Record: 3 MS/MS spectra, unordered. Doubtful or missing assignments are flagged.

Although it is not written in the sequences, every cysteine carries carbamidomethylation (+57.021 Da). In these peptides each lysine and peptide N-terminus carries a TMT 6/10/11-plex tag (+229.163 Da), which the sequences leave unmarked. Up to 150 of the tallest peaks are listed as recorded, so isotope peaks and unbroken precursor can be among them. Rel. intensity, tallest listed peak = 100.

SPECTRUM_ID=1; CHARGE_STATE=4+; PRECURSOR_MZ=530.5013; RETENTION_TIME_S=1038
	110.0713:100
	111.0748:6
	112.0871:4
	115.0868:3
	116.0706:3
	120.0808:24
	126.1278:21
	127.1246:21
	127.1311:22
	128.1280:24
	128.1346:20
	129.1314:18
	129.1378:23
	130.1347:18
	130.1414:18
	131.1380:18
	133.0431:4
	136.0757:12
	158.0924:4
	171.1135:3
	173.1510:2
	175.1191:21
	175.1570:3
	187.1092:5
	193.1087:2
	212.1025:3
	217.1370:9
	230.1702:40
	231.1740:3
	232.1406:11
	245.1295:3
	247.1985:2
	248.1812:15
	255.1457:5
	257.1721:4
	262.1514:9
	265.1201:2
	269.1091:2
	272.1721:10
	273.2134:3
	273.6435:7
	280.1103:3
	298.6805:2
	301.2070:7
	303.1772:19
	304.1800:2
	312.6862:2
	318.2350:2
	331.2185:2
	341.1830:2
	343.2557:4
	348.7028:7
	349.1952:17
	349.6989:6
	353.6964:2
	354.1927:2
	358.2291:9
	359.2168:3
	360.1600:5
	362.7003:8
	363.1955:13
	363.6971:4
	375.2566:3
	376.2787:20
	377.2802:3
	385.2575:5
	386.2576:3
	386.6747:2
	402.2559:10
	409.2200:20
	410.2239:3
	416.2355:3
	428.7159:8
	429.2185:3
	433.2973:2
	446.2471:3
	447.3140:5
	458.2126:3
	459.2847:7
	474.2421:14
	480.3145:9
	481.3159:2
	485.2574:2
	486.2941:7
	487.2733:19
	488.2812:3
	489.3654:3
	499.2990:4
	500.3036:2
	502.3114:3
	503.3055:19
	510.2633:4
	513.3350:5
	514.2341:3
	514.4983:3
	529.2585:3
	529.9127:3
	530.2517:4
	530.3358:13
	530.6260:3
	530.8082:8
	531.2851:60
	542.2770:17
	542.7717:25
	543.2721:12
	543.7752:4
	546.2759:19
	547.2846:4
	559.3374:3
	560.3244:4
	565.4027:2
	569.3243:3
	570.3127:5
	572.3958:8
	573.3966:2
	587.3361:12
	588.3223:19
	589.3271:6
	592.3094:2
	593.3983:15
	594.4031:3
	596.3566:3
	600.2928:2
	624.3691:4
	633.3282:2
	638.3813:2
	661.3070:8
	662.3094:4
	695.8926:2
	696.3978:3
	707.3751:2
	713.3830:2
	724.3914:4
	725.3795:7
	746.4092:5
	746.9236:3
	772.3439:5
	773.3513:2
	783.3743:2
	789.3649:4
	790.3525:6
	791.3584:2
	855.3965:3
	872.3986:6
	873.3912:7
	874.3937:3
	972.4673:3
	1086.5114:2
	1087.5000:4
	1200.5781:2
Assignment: QQ(deam)THMLDVM(ox)QDHFSR
ID confidence: 60%
Other contenders: Q(deam)QTHMLDVM(ox)QDHFSR [25%]
From protein: Clusterin (CLU, P10909)
Marked peaks (first sequence):
m/z 110.0713: immonium H
m/z 230.1702: cleaved tag
m/z 542.7717: b(7)++
m/z 128.1280: reporter
m/z 120.0808: immonium F
m/z 129.1378: reporter
m/z 127.1311: reporter
m/z 175.1191: y(1)
m/z 126.1278: reporter
m/z 127.1246: reporter
m/z 128.1346: reporter
m/z 409.2200: y(3)
m/z 546.2759: y(4)
m/z 487.2733: b(2)
m/z 588.3223: b(3)
m/z 131.1380: reporter
m/z 130.1347: reporter
m/z 129.1314: reporter
m/z 130.1414: reporter
m/z 363.1955: b(4)++
m/z 543.2721: b(7)++ iso1
m/z 358.2291: b(1)
m/z 262.1514: y(2)
m/z 428.7159: b(5)++
m/z 661.3070: y(5)
m/z 273.6435: y(4)++
m/z 725.3795: b(4)
m/z 872.3986: y(7)-CH4SO
m/z 111.0748: immonium H iso1
m/z 589.3271: b(3) iso1
m/z 360.1600: int. MLD
m/z 570.3127: b(3)-H2O
m/z 772.3439: y(6)-NH3
m/z 547.2846: y(4) iso1
m/z 560.3244: a(3)
m/z 158.0924: y(1)-NH3
m/z 363.6971: b(4)++ iso1
m/z 543.7752: b(7)++ iso2
m/z 662.3094: y(5) iso1
m/z 789.3649: y(6)
m/z 112.0871: immonium R-NH3
m/z 410.2239: y(3) iso1
m/z 429.2185: b(5)++ iso1
m/z 488.2812: b(2) iso1
m/z 231.1740: cleaved tag iso1
m/z 354.1927: b(4)-H2O++
m/z 386.6747: y(6)-NH3++
m/z 592.3094: b(8)++
m/z 269.1091: int. HM
m/z 707.3751: b(4)-H2O
m/z 485.2574: b(6)++
m/z 773.3513: y(6)-NH3 iso1

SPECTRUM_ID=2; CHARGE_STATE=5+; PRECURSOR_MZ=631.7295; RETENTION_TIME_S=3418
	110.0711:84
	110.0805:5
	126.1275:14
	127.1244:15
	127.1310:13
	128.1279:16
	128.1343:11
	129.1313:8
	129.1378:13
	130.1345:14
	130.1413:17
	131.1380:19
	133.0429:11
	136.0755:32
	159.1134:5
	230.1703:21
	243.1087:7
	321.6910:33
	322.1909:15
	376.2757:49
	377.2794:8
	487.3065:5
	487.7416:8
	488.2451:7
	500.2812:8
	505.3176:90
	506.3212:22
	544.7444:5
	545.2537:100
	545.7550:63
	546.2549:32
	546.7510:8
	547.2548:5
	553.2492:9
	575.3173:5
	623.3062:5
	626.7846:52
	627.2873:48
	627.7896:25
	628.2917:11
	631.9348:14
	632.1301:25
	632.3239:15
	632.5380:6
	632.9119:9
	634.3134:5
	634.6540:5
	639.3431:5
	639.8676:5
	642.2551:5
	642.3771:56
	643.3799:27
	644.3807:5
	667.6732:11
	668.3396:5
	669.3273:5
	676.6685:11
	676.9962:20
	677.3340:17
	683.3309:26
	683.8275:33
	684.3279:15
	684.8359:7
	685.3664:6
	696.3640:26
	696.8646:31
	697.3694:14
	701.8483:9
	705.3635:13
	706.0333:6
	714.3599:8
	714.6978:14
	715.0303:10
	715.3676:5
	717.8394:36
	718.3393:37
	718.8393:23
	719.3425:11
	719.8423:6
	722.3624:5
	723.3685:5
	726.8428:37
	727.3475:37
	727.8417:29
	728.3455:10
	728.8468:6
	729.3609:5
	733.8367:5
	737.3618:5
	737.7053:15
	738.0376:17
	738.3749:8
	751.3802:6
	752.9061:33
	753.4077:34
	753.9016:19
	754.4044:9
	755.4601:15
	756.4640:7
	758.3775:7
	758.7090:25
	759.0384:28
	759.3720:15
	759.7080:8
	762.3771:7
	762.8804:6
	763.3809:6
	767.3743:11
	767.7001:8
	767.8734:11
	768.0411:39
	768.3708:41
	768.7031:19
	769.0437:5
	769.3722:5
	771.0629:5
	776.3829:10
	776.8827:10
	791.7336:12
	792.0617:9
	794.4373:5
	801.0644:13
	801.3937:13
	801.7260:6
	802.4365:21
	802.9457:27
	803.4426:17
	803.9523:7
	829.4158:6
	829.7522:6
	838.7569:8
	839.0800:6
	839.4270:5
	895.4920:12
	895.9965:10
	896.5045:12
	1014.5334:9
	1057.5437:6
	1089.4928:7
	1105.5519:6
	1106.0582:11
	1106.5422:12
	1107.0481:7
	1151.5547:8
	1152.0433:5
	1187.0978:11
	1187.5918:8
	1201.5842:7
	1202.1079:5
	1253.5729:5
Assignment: no confident match

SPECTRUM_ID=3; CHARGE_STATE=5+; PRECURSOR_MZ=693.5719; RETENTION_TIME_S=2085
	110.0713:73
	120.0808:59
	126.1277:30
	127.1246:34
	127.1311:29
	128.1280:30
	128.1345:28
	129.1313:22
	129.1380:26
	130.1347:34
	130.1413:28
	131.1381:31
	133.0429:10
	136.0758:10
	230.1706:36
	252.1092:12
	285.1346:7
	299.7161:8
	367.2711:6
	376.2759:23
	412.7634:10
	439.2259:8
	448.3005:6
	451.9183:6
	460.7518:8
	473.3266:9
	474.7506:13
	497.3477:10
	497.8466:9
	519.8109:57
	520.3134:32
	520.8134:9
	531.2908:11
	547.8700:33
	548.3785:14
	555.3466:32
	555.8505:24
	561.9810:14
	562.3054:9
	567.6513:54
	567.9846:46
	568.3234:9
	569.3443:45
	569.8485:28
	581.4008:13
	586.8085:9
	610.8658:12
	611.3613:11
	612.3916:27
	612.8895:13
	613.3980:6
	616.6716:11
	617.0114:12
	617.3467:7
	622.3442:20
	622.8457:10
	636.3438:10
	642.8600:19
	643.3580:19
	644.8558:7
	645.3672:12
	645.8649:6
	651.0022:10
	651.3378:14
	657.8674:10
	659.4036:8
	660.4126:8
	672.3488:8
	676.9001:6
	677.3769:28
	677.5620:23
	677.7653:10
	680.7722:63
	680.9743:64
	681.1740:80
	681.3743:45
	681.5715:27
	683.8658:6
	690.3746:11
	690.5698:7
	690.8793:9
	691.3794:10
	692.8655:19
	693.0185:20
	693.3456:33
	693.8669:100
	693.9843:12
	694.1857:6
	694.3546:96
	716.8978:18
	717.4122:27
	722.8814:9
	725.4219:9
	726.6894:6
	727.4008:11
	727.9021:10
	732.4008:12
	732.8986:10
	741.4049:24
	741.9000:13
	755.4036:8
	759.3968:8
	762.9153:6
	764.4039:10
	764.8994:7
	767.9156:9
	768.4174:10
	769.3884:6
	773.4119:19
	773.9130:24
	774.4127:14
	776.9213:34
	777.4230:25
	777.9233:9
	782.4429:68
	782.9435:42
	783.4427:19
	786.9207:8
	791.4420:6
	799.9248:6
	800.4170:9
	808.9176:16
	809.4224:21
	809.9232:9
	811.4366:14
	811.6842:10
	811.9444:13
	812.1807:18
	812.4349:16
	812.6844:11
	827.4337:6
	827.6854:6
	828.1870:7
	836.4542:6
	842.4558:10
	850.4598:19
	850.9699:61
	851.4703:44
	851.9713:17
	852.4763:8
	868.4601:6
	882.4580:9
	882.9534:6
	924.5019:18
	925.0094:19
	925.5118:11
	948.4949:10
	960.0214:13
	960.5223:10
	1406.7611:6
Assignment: LVRPEVDVM(ox)CTAFHDNE(-h2o)ETFLKK
ID confidence: 40%
Other contenders: LVRPEVDVM(ox)CTAFHD(-h2o)NEETFLKK [35%]; LVRPEVDVM(ox)CTAFHDNEE(-h2o)TFLKK [10%]
From protein: Albumin (ALB, P02768)
Marked peaks (first sequence):
m/z 681.1740: precursor-CH4SO^5 iso2
m/z 110.0713: immonium H
m/z 782.4429: y(9)++
m/z 680.9743: precursor-CH4SO^5 iso1
m/z 680.7722: precursor-CH4SO^5
m/z 850.9699: y(10)++
m/z 120.0808: immonium F
m/z 519.8109: b(7)++
m/z 567.6513: y(10)+++
m/z 567.9846: y(10)+++ iso1
m/z 681.3743: precursor-CH4SO^5 iso3
m/z 569.3443: b(8)++
m/z 851.4703: y(10)++ iso1
m/z 782.9435: y(9)++ iso1
m/z 230.1706: cleaved tag
m/z 127.1246: reporter
m/z 130.1347: reporter
m/z 547.8700: y(5)++
m/z 520.3134: b(7)++ iso1
m/z 131.1381: reporter
m/z 126.1277: reporter
m/z 128.1280: reporter
m/z 127.1311: reporter
m/z 128.1345: reporter
m/z 569.8485: b(8)++ iso1
m/z 130.1413: reporter
m/z 612.3916: y(6)++
m/z 129.1380: reporter
m/z 773.9130: b(11)++ iso1
m/z 376.2759: y(1)
m/z 129.1313: reporter
m/z 809.4224: y(16)+++
m/z 773.4119: b(11)++
m/z 642.8600: b(9)++
m/z 643.3580: b(9)++ iso1
m/z 925.0094: y(11)++ iso1
m/z 783.4427: y(9)++ iso2
m/z 924.5019: y(11)++
m/z 851.9713: y(10)++ iso2
m/z 808.9176: b(12)++
m/z 774.4127: b(11)++ iso2
m/z 612.8895: y(6)++ iso1
m/z 581.4008: b(3)-NH3
m/z 960.0214: y(12)++
m/z 617.0114: y(11)+++ iso1
m/z 925.5118: y(11)++ iso2
m/z 616.6716: y(11)+++
m/z 497.3477: y(4)++
m/z 764.4039: b(11)-H2O++
m/z 960.5223: y(12)++ iso1
m/z 842.4558: y(10)-NH3++
m/z 133.0429: immonium C(cam)
m/z 412.7634: b(5)++
m/z 497.8466: y(4)++ iso1
m/z 568.3234: y(10)+++ iso2
m/z 520.8134: b(7)++ iso2
m/z 722.8814: b(10)++
m/z 882.4580: b(13)++
m/z 800.4170: b(12)-NH3++
m/z 852.4763: y(10)++ iso3
m/z 299.7161: b(3)++
m/z 285.1346: int. FH
m/z 617.3467: y(11)+++ iso2
m/z 764.8994: b(11)-H2O++ iso1
m/z 799.9248: b(12)-H2O++
m/z 882.9534: b(13)++ iso1
m/z 367.2711: y(2)++

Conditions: Material from Homo sapiens was analysed. Sample conditions: material: vitreous humor. Cleaved with trypsin. The measurements used Orbitrap Exploris 480 as the mass spectrometer and HCD for fragmentation.